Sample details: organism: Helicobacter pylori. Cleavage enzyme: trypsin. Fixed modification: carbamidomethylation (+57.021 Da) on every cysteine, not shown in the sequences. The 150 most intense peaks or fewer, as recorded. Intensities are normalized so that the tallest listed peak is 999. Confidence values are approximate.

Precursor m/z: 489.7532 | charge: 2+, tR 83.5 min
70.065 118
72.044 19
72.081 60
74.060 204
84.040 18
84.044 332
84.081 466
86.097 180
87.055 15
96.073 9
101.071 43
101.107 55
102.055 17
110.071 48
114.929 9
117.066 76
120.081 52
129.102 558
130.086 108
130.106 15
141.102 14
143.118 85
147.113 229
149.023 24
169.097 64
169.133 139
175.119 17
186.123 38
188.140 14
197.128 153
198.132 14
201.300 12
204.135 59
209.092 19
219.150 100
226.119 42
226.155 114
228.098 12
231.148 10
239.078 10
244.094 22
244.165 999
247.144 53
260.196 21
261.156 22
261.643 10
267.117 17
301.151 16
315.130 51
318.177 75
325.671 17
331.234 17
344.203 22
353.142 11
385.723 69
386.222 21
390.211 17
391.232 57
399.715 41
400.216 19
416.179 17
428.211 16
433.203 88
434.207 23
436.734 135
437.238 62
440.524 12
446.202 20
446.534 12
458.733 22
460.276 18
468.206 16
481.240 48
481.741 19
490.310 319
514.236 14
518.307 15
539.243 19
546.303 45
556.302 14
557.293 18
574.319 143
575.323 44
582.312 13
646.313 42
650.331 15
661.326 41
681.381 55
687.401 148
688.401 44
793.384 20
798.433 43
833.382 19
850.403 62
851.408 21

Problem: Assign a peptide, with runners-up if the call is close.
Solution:
#1 KGFGGVN[Deamidated]GNK [99%]

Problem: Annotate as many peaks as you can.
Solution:
147.113	y(1)
261.156	y(2)
318.177	y(3)
433.203	y(4)
646.313	y(7)
793.384	y(8)
850.403	y(9)
186.123	b(2)
390.211	b(4)
546.303	b(6)
661.326	b(7)
129.102	y(1)-H2O
130.086	y(1)-NH3
301.151	y(3)-NH3
416.179	y(4)-NH3
833.382	y(9)-NH3
169.097	b(2)-NH3
101.107	a(1)
518.307	a(6)
481.240	precursor-NH3++
72.081	imm(V)
84.081	imm(K-NH3)
87.055	imm(N)
120.081	imm(F)
130.106	y(1)-H2O 13C
434.207	y(4) 13C
481.741	precursor-NH3++ 13C
851.408	y(9) 13C